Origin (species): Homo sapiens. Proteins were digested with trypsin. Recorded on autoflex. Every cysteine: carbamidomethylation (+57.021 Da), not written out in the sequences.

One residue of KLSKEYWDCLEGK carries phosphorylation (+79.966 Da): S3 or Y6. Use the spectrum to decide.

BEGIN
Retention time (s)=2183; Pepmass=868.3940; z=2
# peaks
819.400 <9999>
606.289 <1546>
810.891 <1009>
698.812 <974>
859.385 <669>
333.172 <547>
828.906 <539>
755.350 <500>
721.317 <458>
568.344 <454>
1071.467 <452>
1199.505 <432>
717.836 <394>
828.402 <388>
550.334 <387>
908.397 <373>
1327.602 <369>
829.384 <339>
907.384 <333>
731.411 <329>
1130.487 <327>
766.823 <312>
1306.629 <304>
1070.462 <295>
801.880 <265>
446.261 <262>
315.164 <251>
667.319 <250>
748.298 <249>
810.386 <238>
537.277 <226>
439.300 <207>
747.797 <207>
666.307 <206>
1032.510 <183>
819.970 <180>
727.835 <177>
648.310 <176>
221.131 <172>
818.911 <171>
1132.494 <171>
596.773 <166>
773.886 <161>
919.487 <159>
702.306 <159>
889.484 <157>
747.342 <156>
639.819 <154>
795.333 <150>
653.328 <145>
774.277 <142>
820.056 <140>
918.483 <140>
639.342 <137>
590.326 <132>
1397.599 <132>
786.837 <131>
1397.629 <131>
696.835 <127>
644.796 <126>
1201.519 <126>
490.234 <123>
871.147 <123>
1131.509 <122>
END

Putting the modification on S3 matches y(8) at 1070.462, y(9) at 1199.505 and y(10) at 1327.602; putting it on Y6 does not. S3 is the site: KLS[Phospho]KEYWDCLEGK.

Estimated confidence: 0.99
Peak assignments: 315.164 -> y(3)-H2O; 333.172 -> y(3); 439.300 -> b(4)-H3PO4; 446.261 -> y(4); 537.277 -> b(4); 568.344 -> b(5)-H3PO4; 596.773 -> b(9)-H3PO4^2+; 606.289 -> y(5); 648.310 -> b(5)-H2O; 653.328 -> b(10)-H3PO4^2+; 698.812 -> y(11)-H3PO4^2+; 702.306 -> b(10)^2+; 717.836 -> b(11)-H3PO4^2+; 721.317 -> y(6); 731.411 -> b(6)-H3PO4; 747.797 -> y(11)^2+; 748.298 -> y(11)^2+ isotope; 755.350 -> y(12)-H3PO4^2+; 766.823 -> b(11)^2+; 786.837 -> b(12)-NH3^2+; 795.333 -> b(12)^2+; 819.400 -> parent-H3PO4^2+; 829.384 -> b(6); 859.385 -> parent-H2O^2+; 907.384 -> y(7); 1032.510 -> b(8)-H3PO4; 1070.462 -> y(8); 1130.487 -> b(8); 1199.505 -> y(9); 1327.602 -> y(10)